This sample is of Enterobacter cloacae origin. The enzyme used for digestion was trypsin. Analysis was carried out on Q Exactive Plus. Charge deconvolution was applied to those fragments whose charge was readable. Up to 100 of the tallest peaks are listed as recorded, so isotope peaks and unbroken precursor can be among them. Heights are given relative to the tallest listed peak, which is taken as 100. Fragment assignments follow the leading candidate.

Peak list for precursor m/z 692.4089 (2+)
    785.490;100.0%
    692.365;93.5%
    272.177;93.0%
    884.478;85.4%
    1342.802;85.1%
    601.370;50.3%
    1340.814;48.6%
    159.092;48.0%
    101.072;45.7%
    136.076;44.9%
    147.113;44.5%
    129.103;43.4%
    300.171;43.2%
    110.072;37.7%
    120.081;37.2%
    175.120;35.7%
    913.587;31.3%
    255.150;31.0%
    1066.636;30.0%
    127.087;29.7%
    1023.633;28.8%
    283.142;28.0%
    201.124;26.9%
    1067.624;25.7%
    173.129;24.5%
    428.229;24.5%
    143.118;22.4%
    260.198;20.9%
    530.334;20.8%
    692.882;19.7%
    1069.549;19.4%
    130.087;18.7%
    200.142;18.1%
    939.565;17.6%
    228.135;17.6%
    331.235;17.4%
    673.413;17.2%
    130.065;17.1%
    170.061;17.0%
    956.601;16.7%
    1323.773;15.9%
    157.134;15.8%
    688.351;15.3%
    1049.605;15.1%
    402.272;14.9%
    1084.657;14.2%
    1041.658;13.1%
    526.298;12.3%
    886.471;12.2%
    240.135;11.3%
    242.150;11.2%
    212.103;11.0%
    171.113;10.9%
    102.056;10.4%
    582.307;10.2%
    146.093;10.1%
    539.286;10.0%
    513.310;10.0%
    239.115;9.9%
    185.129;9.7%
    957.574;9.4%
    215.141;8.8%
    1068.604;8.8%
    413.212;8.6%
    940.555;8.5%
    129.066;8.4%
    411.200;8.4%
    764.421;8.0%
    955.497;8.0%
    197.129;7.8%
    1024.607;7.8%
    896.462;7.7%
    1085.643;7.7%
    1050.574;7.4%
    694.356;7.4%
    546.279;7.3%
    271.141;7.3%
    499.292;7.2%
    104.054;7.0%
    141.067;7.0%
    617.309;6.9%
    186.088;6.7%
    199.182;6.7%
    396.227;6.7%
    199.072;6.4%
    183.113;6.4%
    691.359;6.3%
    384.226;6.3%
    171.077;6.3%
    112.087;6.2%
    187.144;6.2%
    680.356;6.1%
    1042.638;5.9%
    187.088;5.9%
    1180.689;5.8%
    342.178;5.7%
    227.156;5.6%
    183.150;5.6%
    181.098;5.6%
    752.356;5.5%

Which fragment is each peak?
[(147.113, "y1+ +K"), (260.198, "y2+ +I"), (331.235, "y3+ +A"), (402.272, "y4+ +A"), (530.334, "y5+ +Q"), (601.370, "y6+ +A"), (785.490, "y8+ +LA"), (956.601, "y9+ +K[+43.0058]"), (1084.657, "y10+ +Q"), (300.171, "b2+ +WL"), (428.229, "b3+ +Q"), (129.103, "y1-H2O+"), (130.087, "y1-NH3+"), (513.310, "y5-NH3+"), (939.565, "y9-NH3+"), (1067.624, "y10-NH3+"), (411.200, "b3-NH3+"), (582.307, "b4-NH3+"), (272.177, "a2+"), (271.141, "AAQ internal"), (342.178, "AAQA internal"), (384.226, "LAAQ internal"), (101.072, "imm Q"), (159.092, "imm W")]

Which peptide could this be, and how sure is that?
WLQK[+43.0058]LAAQAAIK
Confidence in the match: probable
Other possibilities: n/a

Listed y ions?
y1, y2, y3, y4, y5, y6, y8, y9 and y10.

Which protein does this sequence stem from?
Adenylosuccinate lyase (WP5S18C02_19120, A0A6S5JIX5), residues 43 to 54; the same sequence is also encoded elsewhere (other genes: 6).

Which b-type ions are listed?
b2 and b3.